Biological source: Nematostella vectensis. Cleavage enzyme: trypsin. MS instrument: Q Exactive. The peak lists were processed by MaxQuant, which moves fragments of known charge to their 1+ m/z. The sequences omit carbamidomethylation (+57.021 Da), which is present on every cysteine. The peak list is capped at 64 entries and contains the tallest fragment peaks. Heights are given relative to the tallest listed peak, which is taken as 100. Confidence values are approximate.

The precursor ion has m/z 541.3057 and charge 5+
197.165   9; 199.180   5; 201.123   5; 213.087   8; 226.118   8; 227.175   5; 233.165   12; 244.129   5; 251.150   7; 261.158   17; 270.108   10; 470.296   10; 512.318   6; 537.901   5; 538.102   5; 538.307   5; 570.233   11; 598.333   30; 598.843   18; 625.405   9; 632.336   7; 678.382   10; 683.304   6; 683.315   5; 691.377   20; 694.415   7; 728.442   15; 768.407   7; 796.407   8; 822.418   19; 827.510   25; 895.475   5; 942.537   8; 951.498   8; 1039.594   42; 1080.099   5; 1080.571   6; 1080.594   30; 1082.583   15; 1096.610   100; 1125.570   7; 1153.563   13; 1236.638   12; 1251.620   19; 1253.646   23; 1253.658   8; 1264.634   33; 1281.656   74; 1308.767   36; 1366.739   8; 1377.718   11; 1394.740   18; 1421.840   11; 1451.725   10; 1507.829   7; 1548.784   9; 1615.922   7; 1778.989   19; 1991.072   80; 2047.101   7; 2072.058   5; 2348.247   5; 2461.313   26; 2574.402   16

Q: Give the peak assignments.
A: 1096.610 [y10]; 1991.072 [y18]; 1281.656 [b11]; 1039.594 [y9]; 1308.767 [y12]; 1264.634 [b11-NH3]; 2461.313 [y22]; 827.510 [y7]; 1778.989 [y16]; 1394.740 [b12]; 261.158 [y2]; 2574.402 [y23]; 728.442 [y6]; 1421.840 [y13]; 1377.718 [b12-NH3]; 570.233 [internal PDYGH]; 270.108 [internal GPD]; 470.296 [b4]; 1253.658 [a11]; 942.537 [y8]; 213.087 [internal PD]; 1366.739 [a12]; 251.150 [internal HI]; 1615.922 [y15]; 1507.829 [b13]; 538.102 [precursor-NH3(5+)+i]; 199.180 [internal IL-CO]; 244.129 [y2-NH3]; 227.175 [internal IL]; 2348.247 [y21]; 537.901 [precursor-NH3(5+)]; 201.123 [internal VT]; 683.315 [internal PDYGHI]; 538.307 [precursor-NH3(5+)+2i]

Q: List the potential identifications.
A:
1) KILDKNPDYGHILVGPDVTRPINK 99%

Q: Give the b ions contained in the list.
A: b4, b11, b12 and b13.